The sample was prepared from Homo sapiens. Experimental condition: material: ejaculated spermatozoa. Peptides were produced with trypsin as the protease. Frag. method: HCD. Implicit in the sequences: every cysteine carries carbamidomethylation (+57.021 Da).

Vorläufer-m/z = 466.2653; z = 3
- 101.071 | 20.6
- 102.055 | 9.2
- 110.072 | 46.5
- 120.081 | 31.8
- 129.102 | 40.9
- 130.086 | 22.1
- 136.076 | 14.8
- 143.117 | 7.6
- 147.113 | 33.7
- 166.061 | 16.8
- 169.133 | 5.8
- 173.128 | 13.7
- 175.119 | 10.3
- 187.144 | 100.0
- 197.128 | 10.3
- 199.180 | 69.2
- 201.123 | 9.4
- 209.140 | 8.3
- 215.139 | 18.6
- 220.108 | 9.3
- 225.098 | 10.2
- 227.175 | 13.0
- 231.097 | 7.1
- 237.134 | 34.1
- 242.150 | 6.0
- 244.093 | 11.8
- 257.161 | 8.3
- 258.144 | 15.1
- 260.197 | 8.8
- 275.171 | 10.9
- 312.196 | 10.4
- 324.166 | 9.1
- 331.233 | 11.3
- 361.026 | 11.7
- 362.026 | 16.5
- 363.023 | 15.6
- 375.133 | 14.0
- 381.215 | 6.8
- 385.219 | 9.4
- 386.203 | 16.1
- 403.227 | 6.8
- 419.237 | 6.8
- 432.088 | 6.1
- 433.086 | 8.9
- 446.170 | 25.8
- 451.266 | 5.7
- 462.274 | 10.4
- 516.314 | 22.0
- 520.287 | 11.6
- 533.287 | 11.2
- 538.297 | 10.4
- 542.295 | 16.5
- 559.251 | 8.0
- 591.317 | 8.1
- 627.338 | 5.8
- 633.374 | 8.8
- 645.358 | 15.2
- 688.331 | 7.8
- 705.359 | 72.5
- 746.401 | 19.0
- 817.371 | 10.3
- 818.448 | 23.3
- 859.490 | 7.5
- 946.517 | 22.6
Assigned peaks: 147.113 [y1+], 275.171 [y2+], 403.227 [y3+], 516.314 [y4+], 645.358 [y5+], 746.401 [y6+], 859.490 [y7+], 946.517 [y8+], 542.295 [y9++], 215.139 [b2+], 451.266 [b4+], 538.297 [b5+], 129.102 [y1-H2O+], 130.086 [y1-NH3+], 257.161 [y2-H2O+], 258.144 [y2-NH3+], 385.219 [y3-H2O+], 386.203 [y3-NH3+], 627.338 [y5-H2O+], 533.287 [y9-H2O++], 197.128 [b2-H2O+], 520.287 [b5-H2O+], 633.374 [b6-H2O+], 187.144 [a2+], 324.166 [internal VHS], 101.071 [imm Q], 102.055 [imm E], 110.072 [imm H]
Rank 1: TLVHSITELQQK
Match probability: 99%
Mass error: +1.4 ppm
Intensity explained: 49%
Bond coverage: 10 of 11
Protein match: Transmembrane and coiled-coil domain-containing protein 5A (TMCO5A, Q8N6Q1)
Location: 94-105
Species: Homo sapiens
Measured neutral mass: 1395.774 Da